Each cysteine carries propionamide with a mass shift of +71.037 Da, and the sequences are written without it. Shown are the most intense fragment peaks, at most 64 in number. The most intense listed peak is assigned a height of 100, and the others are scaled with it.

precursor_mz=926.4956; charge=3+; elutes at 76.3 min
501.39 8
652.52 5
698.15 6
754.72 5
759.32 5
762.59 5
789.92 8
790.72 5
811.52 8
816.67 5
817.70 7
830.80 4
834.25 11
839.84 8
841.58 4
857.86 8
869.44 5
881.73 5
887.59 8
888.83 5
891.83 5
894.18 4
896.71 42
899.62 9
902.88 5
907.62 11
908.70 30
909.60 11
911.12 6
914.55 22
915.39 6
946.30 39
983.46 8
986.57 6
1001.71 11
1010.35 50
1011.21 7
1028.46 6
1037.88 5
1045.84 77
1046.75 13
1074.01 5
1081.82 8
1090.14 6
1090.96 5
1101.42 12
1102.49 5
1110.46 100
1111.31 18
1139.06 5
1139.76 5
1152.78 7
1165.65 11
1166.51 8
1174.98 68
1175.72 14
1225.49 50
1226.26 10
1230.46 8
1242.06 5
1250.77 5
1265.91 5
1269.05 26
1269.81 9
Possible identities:
- LGASTEEAQVNVAIEIAHQISDALLGK, probability 99%
Molecular formula: C120H201N33O42
Share of listed intensity explained: 64%
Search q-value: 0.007
Neutral mass: 2776.465 Da
Stretches of unproven order: L1-A3, T5-E6, N11-V12, A13-E15, A17-Q19, I20-D22, A23-K27
Fragment matches:
ion	m/z
y21++	1110.46
y20++	1045.84
y22++ or b23++	1174.98
y19++	1010.35
y23++	1225.49
y17++	896.71
y18++	946.30
b18-H2O++	908.70
y24++	1269.05
b23-H2O++ or y22-H2O++	1165.65
b9 or y17-H2O++	887.59
y16++ or b17-H2O++	839.84
y15++	789.92
b21++ or y10	1081.82
y5	501.39
y11	1152.78
b10	986.57
y12	1265.91
b22++	1139.06
y8	816.67
b8	759.32
b9-H2O	869.44

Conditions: Metaproteomics of a methanogenic limonene-degrading enrichment culture containing Methanosaeta and the Omnitrophica (OP3) epibiont Candidatus Velamenicoccus archaeovorus, to study its predatory metabolism. Two replicate cultures were split by differential centrifugation into three cell fractions (10kS cells, 100S aggregates, 100S cells), each separated by SDS-PAGE into 10 gel slices. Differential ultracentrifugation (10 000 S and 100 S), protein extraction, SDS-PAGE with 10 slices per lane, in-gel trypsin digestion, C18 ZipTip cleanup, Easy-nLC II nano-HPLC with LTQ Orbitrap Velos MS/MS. Sample details: run type: fraction series; organism: Methanosaeta and Candidatus Velamenicoccus archaeovorus (enrichment culture); material: cells; medium: methanogenic medium with limonene as carbon source; extract: 10 000 S pellet (10kS cells); fraction: gel slice 04. Proteins were digested with trypsin. Instrument: LTQ Orbitrap Velos, CID. Fragment m/z values are accurate only to about 0.5.